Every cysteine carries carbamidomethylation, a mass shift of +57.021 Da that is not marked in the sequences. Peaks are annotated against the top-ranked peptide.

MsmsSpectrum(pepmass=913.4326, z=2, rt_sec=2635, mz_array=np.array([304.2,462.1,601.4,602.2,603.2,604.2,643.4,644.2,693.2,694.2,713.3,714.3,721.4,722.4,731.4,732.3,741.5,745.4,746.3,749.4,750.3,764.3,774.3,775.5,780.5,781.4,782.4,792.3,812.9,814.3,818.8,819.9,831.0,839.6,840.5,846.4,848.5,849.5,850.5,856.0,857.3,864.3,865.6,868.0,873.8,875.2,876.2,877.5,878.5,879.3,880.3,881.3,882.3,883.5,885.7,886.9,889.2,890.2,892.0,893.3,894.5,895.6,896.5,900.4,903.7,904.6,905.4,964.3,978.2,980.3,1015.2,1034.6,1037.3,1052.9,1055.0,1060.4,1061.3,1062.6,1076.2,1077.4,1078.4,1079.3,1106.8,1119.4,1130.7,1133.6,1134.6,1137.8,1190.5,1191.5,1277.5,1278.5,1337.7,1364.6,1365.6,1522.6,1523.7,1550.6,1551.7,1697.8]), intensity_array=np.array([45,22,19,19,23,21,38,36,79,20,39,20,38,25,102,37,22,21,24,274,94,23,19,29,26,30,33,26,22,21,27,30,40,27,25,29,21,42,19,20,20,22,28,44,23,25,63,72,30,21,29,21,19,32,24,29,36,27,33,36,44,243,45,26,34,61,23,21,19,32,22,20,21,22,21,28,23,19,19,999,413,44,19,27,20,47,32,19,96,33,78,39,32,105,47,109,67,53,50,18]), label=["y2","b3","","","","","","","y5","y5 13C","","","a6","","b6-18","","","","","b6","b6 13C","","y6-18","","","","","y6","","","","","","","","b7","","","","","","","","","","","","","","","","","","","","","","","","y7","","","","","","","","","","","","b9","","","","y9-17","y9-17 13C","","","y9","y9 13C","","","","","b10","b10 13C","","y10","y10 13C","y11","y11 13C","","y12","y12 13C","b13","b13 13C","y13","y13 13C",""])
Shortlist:
#1 KFWSSLPSTVCNDER (99%)
Modified residues: only the fixed ones | Formula: C79H120N22O26S | Theoretical neutral mass: 1824.8465 Da | Precursor mass error: +2.3 ppm | Neutral mass: 1824.851 Da

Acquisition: The sample material stems from Mus musculus. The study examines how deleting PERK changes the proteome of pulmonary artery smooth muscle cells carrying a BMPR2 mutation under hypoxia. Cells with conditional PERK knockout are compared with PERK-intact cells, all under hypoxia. Experimental condition: material: pulmonary artery smooth muscle cells; treatment: hypoxia. Peptides were produced with trypsin as the protease. Run on Orbitrap Fusion ETD. Fragment masses are of low resolution, good to about 0.5 m/z.